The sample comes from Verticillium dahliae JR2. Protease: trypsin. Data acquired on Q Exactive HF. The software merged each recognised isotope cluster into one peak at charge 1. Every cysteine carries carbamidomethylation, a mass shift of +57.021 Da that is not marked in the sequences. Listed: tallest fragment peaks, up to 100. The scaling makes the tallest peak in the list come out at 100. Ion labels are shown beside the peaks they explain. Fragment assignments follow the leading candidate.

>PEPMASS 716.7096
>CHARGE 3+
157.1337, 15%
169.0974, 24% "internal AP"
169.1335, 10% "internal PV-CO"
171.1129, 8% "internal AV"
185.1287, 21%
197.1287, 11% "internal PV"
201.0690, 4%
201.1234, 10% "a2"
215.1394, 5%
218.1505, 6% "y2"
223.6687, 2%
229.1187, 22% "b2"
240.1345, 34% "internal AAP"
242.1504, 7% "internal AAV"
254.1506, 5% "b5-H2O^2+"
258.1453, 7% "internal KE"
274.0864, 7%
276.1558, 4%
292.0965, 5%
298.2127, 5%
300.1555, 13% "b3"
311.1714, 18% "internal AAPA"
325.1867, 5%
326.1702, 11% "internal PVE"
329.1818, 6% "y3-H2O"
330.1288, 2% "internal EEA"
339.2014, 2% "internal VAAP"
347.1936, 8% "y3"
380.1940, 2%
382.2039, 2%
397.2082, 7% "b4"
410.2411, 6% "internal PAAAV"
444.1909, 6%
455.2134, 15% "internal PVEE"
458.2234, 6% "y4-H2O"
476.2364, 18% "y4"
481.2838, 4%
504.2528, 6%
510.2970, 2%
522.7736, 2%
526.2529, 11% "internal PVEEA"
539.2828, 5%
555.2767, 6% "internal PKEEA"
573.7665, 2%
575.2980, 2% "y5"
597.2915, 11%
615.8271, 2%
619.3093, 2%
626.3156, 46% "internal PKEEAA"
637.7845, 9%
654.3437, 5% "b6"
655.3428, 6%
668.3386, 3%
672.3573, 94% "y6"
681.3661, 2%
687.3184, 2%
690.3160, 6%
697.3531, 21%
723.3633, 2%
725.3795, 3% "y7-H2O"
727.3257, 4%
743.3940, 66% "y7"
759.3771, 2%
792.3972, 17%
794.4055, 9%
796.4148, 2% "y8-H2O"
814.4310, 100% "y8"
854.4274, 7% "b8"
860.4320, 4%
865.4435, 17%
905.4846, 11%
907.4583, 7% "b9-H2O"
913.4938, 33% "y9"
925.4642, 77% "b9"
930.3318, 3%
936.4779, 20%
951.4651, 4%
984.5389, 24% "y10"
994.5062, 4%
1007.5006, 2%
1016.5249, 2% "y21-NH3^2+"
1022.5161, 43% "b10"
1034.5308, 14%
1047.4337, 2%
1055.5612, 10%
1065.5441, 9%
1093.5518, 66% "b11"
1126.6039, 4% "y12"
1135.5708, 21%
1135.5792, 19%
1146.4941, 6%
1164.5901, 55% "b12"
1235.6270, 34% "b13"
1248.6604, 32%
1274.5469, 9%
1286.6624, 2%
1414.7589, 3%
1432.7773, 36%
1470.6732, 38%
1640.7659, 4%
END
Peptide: VEAPKEEAAPAAAVAAPVEEAK
Probability: 99%
Modifications: none
Molecular formula: C94H154N24O33
Calculated monoisotopic mass: 2147.1110 Da
Intensity explained: 67%
Bond coverage: 17 of 21
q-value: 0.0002
Neutral mass: 2147.107 Da
Termini: one end was not made by the enzyme